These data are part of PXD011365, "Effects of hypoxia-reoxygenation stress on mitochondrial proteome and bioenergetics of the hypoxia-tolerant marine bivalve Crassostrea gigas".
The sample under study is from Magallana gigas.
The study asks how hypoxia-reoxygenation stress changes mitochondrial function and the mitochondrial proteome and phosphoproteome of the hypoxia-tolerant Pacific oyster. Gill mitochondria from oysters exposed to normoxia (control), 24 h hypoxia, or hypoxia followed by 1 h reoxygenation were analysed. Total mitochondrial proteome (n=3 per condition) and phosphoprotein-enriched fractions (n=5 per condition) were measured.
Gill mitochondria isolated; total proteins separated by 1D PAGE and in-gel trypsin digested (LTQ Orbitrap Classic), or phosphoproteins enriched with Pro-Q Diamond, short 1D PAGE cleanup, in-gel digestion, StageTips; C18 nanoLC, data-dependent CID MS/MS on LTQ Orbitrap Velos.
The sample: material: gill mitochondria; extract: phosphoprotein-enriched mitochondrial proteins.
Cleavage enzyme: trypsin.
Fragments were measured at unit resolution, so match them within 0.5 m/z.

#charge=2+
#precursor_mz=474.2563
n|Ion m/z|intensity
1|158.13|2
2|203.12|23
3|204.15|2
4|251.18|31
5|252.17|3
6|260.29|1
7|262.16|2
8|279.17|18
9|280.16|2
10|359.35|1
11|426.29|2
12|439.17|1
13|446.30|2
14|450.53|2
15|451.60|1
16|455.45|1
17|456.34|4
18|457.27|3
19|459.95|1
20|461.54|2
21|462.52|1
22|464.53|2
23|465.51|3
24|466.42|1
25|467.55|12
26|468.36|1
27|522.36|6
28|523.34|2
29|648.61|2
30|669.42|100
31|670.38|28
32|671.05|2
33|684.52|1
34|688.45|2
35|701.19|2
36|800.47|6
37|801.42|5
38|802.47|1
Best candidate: FMFYVLK
ID confidence: 0.99
Other contenders: nothing close
Theoretical neutral mass: 946.4986 Da
Matched intensity: 61%
Backbone bonds with an ion: 4 of 6
Measured neutral mass: 946.498 Da
Order taken from the database: Y4-L6
Explained peaks: {"a(2)": 251.18, "b(2)": 279.17, "b(3)": 426.29, "prec-H2O²⁺": 465.51, "y(4)": 522.36, "y(4) isotope": 523.34, "y(5)": 669.42, "y(6)": 800.47, "b(6)": 801.42, "b(6) isotope": 802.47}